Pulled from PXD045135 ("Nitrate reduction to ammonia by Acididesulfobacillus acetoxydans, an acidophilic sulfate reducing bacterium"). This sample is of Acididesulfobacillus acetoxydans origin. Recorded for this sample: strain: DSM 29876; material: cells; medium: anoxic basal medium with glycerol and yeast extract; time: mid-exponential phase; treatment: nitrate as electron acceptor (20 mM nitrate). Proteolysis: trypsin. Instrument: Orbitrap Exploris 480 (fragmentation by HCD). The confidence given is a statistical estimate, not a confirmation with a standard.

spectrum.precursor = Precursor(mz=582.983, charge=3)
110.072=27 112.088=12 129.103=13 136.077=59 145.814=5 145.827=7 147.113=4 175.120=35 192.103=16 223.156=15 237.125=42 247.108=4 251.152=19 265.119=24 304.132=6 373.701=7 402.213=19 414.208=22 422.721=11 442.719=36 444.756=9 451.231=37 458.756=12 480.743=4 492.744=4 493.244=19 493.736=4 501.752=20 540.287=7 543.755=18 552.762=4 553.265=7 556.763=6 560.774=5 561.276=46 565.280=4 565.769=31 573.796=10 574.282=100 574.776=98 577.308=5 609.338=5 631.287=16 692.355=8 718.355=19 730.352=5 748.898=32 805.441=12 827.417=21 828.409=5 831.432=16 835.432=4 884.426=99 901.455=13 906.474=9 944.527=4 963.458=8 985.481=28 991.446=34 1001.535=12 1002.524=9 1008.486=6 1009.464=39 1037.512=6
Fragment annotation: 147.113 y1, 718.355 y6, 831.432 y7, 944.527 y8, 1001.535 y9, 692.355 y13^2+, 748.898 y14^2+, 805.441 y15^2+, 251.152 b2, 609.338 b6, 373.701 b7^2+, 402.213 b8^2+, 458.756 b9^2+, 129.103 y1-H2O, 223.156 a2, 577.308 p-NH3^3+, 110.072 immonium H, 112.088 immonium R-NH3
Proposed sequence: HLLGTSHGLLGNDREK
Assignment confidence: very strong, 99%
Mods: none | Chemical formula: C74H123N25O24 | Monoisotopic mass: 1745.9173 Da | Share of listed intensity explained: 20% | Bond coverage: 9 of 15 | Protein's organism: Acididesulfobacillus acetoxydans | Observed mass: 1745.927 Da | Stretches of unproven order: G4-S6, G11-E15